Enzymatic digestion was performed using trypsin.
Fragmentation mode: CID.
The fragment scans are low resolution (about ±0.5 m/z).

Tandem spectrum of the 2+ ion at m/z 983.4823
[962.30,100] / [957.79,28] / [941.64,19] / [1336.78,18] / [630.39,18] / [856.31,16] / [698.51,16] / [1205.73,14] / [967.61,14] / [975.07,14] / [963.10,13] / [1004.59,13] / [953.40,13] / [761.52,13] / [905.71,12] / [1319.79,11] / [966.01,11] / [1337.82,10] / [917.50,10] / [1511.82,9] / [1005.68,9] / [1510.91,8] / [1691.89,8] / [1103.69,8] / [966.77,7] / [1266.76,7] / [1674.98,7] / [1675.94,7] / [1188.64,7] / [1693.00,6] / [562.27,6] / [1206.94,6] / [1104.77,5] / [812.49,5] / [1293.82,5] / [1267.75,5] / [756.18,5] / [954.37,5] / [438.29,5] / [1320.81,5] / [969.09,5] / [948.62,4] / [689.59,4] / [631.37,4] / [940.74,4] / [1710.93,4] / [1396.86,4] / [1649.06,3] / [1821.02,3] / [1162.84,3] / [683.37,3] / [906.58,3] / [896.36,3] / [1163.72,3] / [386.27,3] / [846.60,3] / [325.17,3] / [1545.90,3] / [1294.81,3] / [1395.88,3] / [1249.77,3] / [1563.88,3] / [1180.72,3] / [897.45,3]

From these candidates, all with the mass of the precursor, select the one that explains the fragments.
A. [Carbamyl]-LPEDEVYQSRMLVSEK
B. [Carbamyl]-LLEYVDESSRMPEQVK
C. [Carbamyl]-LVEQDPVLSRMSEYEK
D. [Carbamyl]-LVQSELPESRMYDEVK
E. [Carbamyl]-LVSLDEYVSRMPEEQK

Select E ([Carbamyl]-LVSLDEYVSRMPEEQK). For the b and y ions, the match counts are 3 for A, 3 for B, 4 for C, 5 for D and 19 for E.

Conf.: 90%
Peak identities:
b11: 1336.78
y5: 630.39
y14^2: 856.31
y11^2: 698.51
b10: 1205.73
y8: 1004.59
y6: 761.52
y15^2: 905.71
b11-NH3: 1319.79
b11 iso1: 1337.82
y7: 917.50
y12 iso1: 1511.82
y8 iso1: 1005.68
y12: 1510.91
b14: 1691.89
y9: 1103.69
y10: 1266.76
b14-NH3: 1674.98
b14-NH3 iso1: 1675.94
b10-NH3: 1188.64
y9 iso1: 1104.77
y13^2: 812.49
y10 iso1: 1267.75
y12^2: 756.18
b4-H2O: 438.29
b11-NH3 iso1: 1320.81
y5 iso1: 631.37
y14: 1710.93
y3-H2O: 386.27
b3-H2O: 325.17
b13-NH3: 1545.90
y11: 1395.88
y10-NH3: 1249.77